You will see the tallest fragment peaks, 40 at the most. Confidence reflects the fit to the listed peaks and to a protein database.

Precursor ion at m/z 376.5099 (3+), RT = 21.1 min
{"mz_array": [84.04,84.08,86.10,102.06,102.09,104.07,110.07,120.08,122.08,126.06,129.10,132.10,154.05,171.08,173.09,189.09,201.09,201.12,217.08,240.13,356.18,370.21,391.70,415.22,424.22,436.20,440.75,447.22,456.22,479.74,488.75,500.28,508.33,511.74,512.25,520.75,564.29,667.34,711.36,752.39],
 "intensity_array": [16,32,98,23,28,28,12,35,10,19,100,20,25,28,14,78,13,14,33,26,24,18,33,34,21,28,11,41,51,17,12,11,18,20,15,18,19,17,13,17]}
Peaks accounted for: 189.09 is a2, 456.22 is y7²⁺, 447.22 is y7-H2O²⁺, 120.08 is F immonium, 217.08 is b2, 391.70 is y6²⁺, 84.08 is K-NH3 immonium, 436.20 is y3, 356.18 is y5²⁺, 102.06 is E immonium, 424.22 is y7-CH4SO²⁺, 511.74 is y8-H2O²⁺, 564.29 is y4, 520.75 is y8²⁺, 84.04 is E-H2O immonium, 711.36 is y5, 488.75 is y8-CH4SO²⁺
Best candidate: SEEAFKNRM[Oxidation] [99%]
Formula: C46H74N14O17S
Theoretical neutral mass: 1126.5077 Da
Mass error: +0.1 ppm
Intensity explained: 46%
Bonds covered: 6 of 8
Taxon: Homo sapiens
Residues the ladder does not order: N7-M9

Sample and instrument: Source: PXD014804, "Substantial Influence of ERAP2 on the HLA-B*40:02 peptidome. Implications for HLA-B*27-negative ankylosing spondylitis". This one is from Homo sapiens. The sample: strain: HMy2.C1R transfected with HLA-B*40:02; material: B lymphoblastoid cells; extract: HLA class I-bound peptides (W6/32 immunoaffinity, acid elution). Sample preparation did not include digestion with a protease. The peptide ions were fragmented by HCD; the mass spectrometer was Q Exactive.